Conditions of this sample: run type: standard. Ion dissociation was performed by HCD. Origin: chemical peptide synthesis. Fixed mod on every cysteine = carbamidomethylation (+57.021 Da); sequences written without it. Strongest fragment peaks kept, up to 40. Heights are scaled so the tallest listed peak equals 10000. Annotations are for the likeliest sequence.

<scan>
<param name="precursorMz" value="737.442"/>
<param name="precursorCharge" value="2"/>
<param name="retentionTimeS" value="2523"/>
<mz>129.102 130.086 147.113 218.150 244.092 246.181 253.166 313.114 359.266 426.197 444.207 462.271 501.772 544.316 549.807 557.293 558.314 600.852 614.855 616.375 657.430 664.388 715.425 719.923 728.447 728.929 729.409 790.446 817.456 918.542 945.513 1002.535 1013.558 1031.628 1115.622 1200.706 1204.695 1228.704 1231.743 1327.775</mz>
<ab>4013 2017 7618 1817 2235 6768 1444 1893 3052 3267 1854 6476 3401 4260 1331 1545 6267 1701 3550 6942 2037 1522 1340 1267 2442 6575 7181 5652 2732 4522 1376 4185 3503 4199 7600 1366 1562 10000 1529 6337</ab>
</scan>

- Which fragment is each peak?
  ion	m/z
y1+ +K	147.11
y2+ +V	246.18
y3+ +L	359.27
y6+ +QGL	657.43
y11+	1204.70
b7+	817.46
b8+ +Q	945.51
b9+ +G	1002.54
b9++	501.77
b10+ +L	1115.62
b10++	558.31
b11+ +L	1228.70
b11++	614.86
b12+ +V	1327.78
b12++	664.39
y1-H2O+	129.10
y1-NH3+	130.09
b2-NH3+	253.17
a11+	1200.71
parent-NH3++	728.93

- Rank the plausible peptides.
  LRTGFLEQGLLVK
Certainty: very strong
Apparently also in the isolation window: NESLLKSLQPFAK, 2+, precursor 737.92. Ions: y2+ 218.15, b2+ 244.09, b4+ 444.21, y4+ 462.27, b5+ 557.29, y7+ 790.45, y8+ 918.54, b9+ 1013.56, y9+ 1031.63, y11+ 1231.74